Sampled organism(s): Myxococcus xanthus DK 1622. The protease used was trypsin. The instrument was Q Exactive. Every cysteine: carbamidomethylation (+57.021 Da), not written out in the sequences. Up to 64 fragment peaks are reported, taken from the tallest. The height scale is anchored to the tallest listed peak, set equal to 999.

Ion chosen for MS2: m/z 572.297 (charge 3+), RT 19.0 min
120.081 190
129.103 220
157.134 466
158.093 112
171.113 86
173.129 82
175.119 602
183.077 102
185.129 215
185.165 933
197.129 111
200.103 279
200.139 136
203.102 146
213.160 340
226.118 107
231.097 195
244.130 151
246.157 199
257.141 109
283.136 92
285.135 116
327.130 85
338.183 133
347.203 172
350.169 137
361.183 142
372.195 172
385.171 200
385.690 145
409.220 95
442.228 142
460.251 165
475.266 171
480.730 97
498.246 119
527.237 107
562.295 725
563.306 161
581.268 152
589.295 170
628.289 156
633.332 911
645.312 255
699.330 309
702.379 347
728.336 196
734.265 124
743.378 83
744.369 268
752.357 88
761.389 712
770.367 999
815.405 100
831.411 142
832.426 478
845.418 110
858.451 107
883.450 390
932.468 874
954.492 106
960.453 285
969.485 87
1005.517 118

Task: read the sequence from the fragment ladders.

Precursor: m/z 572.297; charge: 3+; neutral mass: 1713.869 Da.

For the y series, read from the C-terminus and start from water plus a proton (19.018):
y1 175.119: +156.101 = R
y2 246.157: +71.038 = A
y3 347.203: +101.046 = T
y4 475.266: +128.063 = Q
y5 562.295: +87.029 = S
y6 633.332: +71.037 = A
y7 761.389: +128.057 = Q
y8 832.426: +71.037 = A
Interval from the last y ion to the full peptide (MH+): 882.45 = a gap that this step does not resolve

For the b series, read from the N-terminus and start from a proton (1.007):
b2 244.130: +243.123 = a gap, perhaps D + K, or R + S
b4 442.228: +198.098 = a gap, perhaps P + T
b(n) 628.289: +186.061 = a gap, perhaps W, or A + D, or E + G
b(n) 699.330: +71.041 = A
b(n) 770.367: +71.037 = A
b(n) 883.450: +113.083 = L/I
b(n) 954.492: +71.042 = A

The steps fix <gap 243.123><gap 198.098><gap 186.061>AALAQASQTAR, where a mass stands for residues that they leave open. Each L may be isoleucine.

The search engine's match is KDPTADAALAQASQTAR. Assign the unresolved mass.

The gap of 243.123 is KD, calculated 243.122.
The gap of 198.098 is PT, calculated 198.100.
The gap of 186.061 is AD, calculated 186.064.
Total: 1713.865 Da calculated, 1713.869 Da from the precursor.

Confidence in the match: 99%
Identified fragments: 770.367 -> b8, 633.332 -> y6, 562.295 -> y5, 761.389 -> y7, 175.119 -> y1, 832.426 -> y8, 157.134 -> internal-AL-CO, 883.450 -> b9, 699.330 -> b7, 200.103 -> internal-AQ, 744.369 -> y7-NH3, 185.129 -> internal-AL, 385.171 -> internal-DPTA, 246.157 -> y2, 372.195 -> y7-H2O++, 347.203 -> y3, 475.266 -> y4, 628.289 -> b6, 244.130 -> b2, 385.690 -> b8++, 442.228 -> b4, 350.169 -> b7++, 158.093 -> y1-NH3, 257.141 -> b5++, 226.118 -> b2-H2O, 954.492 -> b10, 815.405 -> y8-NH3, 752.357 -> b8-H2O, 743.378 -> y7-H2O